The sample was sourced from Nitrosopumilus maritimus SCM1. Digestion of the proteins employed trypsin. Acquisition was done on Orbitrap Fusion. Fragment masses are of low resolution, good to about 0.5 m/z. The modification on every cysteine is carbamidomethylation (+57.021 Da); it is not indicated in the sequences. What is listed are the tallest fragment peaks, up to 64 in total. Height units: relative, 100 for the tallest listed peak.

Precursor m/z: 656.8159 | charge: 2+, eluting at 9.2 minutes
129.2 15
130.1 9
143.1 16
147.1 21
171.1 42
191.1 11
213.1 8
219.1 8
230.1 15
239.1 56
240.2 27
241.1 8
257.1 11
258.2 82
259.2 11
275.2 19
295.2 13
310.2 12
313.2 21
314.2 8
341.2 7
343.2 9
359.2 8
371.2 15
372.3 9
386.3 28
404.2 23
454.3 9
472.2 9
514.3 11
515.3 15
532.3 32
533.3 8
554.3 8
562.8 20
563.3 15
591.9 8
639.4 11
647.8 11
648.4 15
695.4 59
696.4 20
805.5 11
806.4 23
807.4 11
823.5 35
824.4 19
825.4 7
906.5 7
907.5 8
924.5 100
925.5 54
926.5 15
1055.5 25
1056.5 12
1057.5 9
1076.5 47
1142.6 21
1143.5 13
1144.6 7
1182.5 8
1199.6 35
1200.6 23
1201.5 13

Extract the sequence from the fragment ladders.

In neutral form, the 2+ precursor at m/z 656.8159 has a mass of 1311.617 Da.

The y-ion series, read from the C-terminus, with a start of 19.018 (water plus a proton):
y1 147.1: +128.1 = K/Q
y2 275.2: +128.1 = K/Q
y3 404.2: +129.0 = E
y4 532.3: +128.1 = K/Q
y5 695.4: +163.1 = Y
y6 823.5: +128.1 = K/Q
y7 924.5: +101.0 = T
y8 1055.5: +131.0 = M
y9 1142.6: +87.1 = S
y10 1199.6: +57.0 = G
Last y ion to whole peptide (MH+): 113.0 = L/I

b fragments, read from the N-terminus, starting with one proton (1.007):
b2 171.1: +170.1 = perhaps A + V, or G + L/I (order unknown)
b3 258.2: +87.1 = S

So the match is LGSMTQYQEQK, and its mass works out to 1311.613 Da. These steps cannot tell L from I or K from Q.

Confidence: 99%
Ions assigned: 147.1 [y1 +K]; 275.2 [y2 +Q]; 404.2 [y3 +E]; 532.3 [y4 +Q]; 695.4 [y5 +Y]; 823.5 [y6 +Q]; 924.5 [y7 +T]; 1055.5 [y8 +M]; 1142.6 [y9 +S]; 1199.6 [y10 +G]; 171.1 [b2 +LG]; 258.2 [b3 +S]; 129.2 [y1-H2O]; 257.1 [y2-H2O]; 514.3 [y4-H2O]; 515.3 [y4-NH3]; 805.5 [y6-H2O]; 806.4 [y6-NH3]; 906.5 [y7-H2O]; 907.5 [y7-NH3]; 1182.5 [y10-NH3]; 371.2 [b4-H2O]; 472.2 [b5-H2O]; 143.1 [a2]; 230.1 [a3]; 647.8 [precursor-H2O++]; 533.3 [y4 M+1]; 696.4 [y5 M+1]; 807.4 [y6-NH3 M+1]; 824.4 [y6 M+1]; 925.5 [y7 M+1]; 1056.5 [y8 M+1]; 1143.5 [y9 M+1]; 1200.6 [y10 M+1]